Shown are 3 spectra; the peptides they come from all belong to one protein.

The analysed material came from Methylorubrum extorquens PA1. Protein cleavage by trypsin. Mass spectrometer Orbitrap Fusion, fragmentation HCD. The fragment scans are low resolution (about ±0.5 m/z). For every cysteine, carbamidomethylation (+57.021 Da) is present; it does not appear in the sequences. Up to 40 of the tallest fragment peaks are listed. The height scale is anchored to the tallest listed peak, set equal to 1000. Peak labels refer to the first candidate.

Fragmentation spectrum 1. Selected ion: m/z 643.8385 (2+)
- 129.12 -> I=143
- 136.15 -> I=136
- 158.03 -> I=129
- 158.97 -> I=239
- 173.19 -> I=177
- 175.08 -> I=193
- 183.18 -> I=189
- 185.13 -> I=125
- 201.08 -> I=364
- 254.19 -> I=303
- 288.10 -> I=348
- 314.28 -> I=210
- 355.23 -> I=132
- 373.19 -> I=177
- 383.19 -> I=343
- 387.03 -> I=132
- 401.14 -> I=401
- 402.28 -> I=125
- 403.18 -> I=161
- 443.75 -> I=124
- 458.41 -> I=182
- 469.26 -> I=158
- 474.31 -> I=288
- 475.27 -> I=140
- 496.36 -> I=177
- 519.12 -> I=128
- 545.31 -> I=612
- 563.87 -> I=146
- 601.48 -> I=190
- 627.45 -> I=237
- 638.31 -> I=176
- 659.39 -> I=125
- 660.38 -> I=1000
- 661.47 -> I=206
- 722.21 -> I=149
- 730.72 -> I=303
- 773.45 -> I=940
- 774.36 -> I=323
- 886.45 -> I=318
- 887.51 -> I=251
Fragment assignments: y1-NH3 (158.03), a2 (173.19), y1 (175.08), b2-H2O (183.18), b2 (201.08), b3-H2O (254.19), a4 (373.19), b4-H2O (383.19), b4 (401.14), b4 isotope (402.28), y3 (403.18), y8++ (443.75), y4 (474.31), b5-H2O (496.36), y5 (545.31), b6 (627.45), y6 (660.38), y6 isotope (661.47), y7 (773.45), y7 isotope (774.36), y8 (886.45)
ID: LSAELLDAANNR [confident]

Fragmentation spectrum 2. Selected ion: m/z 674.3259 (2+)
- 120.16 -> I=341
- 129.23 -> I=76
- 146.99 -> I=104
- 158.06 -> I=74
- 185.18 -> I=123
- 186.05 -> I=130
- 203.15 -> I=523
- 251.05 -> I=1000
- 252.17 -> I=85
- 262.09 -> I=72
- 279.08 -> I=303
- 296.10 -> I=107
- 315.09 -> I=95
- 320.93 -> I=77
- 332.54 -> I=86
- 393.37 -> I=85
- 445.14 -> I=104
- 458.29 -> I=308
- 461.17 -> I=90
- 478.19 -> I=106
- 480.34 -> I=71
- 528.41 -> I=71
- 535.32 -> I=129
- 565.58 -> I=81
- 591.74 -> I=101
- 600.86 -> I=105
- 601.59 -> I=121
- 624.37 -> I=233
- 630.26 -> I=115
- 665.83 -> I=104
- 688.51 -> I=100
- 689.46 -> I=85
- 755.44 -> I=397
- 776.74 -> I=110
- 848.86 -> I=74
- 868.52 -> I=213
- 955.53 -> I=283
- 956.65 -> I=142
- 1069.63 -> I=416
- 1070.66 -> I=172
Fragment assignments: y1-H2O (129.23), a2 (251.05), b2-NH3 (262.09), b2 (279.08), b3 (393.37), y4 (461.17), y8++ (478.19), b4 (480.34), y9++ (535.32), y10++ (600.86), y5 (624.37), y6 (755.44), y7 (868.52), y8 (955.53), y8 isotope (956.65), y9 (1069.63), y9 isotope (1070.66)
ID: FMNSIMYEGKK [confident]

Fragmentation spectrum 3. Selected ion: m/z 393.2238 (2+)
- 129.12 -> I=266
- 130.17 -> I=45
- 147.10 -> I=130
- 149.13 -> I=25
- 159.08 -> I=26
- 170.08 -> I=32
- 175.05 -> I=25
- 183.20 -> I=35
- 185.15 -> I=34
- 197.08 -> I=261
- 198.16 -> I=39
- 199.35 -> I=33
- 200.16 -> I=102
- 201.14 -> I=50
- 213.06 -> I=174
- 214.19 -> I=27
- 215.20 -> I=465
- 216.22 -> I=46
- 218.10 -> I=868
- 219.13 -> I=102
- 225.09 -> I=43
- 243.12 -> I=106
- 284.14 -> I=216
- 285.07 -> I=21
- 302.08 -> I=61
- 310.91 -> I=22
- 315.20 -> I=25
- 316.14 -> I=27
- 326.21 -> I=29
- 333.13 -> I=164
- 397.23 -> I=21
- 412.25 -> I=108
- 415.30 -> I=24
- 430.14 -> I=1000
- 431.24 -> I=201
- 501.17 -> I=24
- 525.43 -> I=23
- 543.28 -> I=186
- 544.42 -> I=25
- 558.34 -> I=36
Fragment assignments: y1-H2O (129.12), y1 (147.10), y2-H2O (200.16), a2 (215.20), y2 (218.10), b2-H2O (225.09), b2 (243.12), y3-H2O (315.20), y3-NH3 (316.14), y3 (333.13), y4-H2O (412.25), y4 (430.14), y4 isotope (431.24), y5 (543.28), y5 isotope (544.42)
ID: EIIPDAK [confident]

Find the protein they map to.
Small ribosomal subunit protein uS7 (rpsG, A9W4P7).

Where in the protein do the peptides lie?
EIIPDAK (11-17), FMNSIMYEGKK (26-36), LSAELLDAANNR (120-131).

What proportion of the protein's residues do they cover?
The peptides include 30 of the 156 residues of the protein (19%).